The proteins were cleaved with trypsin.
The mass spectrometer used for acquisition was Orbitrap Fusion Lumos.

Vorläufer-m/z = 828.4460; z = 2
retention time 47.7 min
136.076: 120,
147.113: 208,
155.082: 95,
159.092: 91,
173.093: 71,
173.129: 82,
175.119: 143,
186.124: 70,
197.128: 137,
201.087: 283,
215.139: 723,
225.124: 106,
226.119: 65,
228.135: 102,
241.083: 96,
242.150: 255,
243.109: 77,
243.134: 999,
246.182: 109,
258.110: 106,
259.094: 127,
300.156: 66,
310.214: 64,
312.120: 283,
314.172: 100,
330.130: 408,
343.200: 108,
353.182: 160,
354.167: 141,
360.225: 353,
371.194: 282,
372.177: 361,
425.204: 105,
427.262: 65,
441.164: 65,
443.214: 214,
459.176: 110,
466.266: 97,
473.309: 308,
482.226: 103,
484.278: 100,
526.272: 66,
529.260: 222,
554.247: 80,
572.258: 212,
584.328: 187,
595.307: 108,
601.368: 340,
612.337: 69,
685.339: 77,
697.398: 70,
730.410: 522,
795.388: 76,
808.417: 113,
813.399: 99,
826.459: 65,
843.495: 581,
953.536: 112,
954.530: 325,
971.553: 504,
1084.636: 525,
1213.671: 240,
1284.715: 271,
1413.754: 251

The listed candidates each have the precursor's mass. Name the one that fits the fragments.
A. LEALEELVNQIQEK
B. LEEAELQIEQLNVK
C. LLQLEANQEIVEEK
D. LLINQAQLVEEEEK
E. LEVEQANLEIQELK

LEEAELQIEQLNVK, listed as B. Matched ions (b and y): 7 for A, 18 for B, 1 for C, 1 for D and 3 for E.

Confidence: 0.99
Peak labels: y1 = 147.113, y2 = 246.182, y3 = 360.225, y4 = 473.309, y5 = 601.368, y6 = 730.410, y7 = 843.495, y8 = 971.553, y9 = 1084.636, y10 = 1213.671, y11 = 1284.715, y12 = 1413.754, b2 = 243.134, b3 = 372.177, b4 = 443.214, b5 = 572.258, b6 = 685.339, b7 = 813.399, y3-NH3 = 343.200, y8-H2O = 953.536, y8-NH3 = 954.530, b2-H2O = 225.124, b3-H2O = 354.167, b4-H2O = 425.204, b5-H2O = 554.247, b7-H2O = 795.388, a2 = 215.139, internal EA-CO = 173.093, internal EA = 201.087, internal LN = 228.135, internal EE-H2O = 241.083, internal LQ = 242.150, internal EQ = 258.110, internal EE = 259.094, internal EEA-H2O = 312.120, internal AEL = 314.172, internal EEA = 330.130, internal ELQ-H2O = 353.182, internal ELQ = 371.194, internal EEAE = 459.176, internal ELQI = 484.278